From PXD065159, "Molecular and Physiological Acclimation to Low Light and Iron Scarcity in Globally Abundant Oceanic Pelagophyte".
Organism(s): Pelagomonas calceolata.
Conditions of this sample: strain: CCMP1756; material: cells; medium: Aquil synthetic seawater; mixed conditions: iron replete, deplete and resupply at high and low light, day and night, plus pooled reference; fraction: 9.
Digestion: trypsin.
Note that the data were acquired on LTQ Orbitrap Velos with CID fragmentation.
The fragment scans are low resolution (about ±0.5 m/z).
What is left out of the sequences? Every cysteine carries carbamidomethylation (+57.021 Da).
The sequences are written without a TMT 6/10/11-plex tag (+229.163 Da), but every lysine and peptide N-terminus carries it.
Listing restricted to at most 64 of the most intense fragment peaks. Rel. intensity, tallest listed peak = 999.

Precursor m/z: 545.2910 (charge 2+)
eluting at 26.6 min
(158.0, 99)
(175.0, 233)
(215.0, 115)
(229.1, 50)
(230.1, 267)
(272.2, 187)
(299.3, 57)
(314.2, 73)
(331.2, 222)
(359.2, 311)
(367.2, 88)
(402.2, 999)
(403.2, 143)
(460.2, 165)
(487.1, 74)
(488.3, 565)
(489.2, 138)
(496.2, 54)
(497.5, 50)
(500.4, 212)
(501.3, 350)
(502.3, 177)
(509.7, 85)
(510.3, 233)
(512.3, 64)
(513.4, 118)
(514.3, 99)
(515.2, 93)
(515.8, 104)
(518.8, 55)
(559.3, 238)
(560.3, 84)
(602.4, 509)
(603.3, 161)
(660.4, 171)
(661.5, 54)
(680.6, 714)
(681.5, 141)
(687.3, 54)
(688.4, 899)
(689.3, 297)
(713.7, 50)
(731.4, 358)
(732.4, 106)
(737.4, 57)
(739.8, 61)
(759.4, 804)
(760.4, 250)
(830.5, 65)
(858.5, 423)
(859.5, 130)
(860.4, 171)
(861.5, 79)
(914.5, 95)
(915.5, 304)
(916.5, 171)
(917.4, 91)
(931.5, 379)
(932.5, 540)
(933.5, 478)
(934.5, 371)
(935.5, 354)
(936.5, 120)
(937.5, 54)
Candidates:
* EEAEAVGR | secure, 99%
Mods: only the fixed ones
Chemical formula: C42[13C]4H77N12[15N]O17
Theoretical neutral mass: 1088.5665 Da
Precursor mass error: +0.9 ppm
Matched intensity: 55%
Bonds covered: 7 of 7
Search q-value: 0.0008
Protein: UV excision repair protein RAD23 (PECAL_4P20190, A0A8J2SQ80)
Organism: Pelagomonas calceolata
Assignments:
175.0 → y1
314.2 → y3-NH3
331.2 → y3 or a1
359.2 → b1
402.2 → y4
403.2 → y4 13C
460.2 → a2
488.3 → b2
489.2 → b2 13C
559.3 → b3
560.3 → b3 13C
602.4 → y6
603.3 → y6 13C
660.4 → a4
688.4 → b4
689.3 → b4 13C
731.4 → y7
732.4 → y7 13C
759.4 → b5
760.4 → b5 13C
830.5 → a6
858.5 → b6
859.5 → b6 13C
915.5 → b7
916.5 → b7 13C